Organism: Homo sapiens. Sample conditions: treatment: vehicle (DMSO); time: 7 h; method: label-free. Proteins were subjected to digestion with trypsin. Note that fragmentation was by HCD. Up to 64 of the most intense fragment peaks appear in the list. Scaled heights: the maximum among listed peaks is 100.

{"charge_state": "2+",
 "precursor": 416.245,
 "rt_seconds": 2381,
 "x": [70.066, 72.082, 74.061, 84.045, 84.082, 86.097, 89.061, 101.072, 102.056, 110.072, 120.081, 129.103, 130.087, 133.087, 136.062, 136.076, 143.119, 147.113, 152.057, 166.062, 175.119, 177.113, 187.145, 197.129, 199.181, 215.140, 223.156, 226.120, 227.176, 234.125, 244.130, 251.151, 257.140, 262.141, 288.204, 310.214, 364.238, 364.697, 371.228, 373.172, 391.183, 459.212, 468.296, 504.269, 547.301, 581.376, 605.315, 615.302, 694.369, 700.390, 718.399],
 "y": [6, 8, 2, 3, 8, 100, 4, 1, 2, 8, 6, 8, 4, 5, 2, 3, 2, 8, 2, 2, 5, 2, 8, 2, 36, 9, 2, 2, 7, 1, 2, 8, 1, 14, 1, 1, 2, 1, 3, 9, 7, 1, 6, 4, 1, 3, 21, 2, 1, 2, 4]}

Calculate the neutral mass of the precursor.
A neutral mass of 830.475 Da follows from (m/z − 1.00728) × 2.

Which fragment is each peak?
y1 = 147.113 | y2 = 262.141 | y3 = 391.183 | y4 = 504.269 | y5 = 605.315 | y6 = 718.399 | b2 = 227.176 | y1-H2O = 129.103 | y1-NH3 = 130.087 | y2-H2O = 244.130 | y3-H2O = 373.172 | y6-H2O = 700.390 | b3-H2O = 310.214 | a2 = 199.181 | internal LT-CO = 187.145 | internal LT-H2O = 197.129 | internal LT = 215.140 | internal TLED = 459.212 | imm(T) = 74.061 | imm(E-H2O) = 84.045 | imm(K-NH3) = 84.082 | imm(L/I) = 86.097 | imm(E) = 102.056

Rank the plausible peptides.
LLTLEDK
Estimated probability: 99%
Other possibilities: none in contention

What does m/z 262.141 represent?
At m/z 262.141: y2, corresponding to the last 2 residues (DK), charge 1+.

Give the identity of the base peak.
m/z 86.097 is due to imm(L/I), that is, the immonium ion of leucine or isoleucine.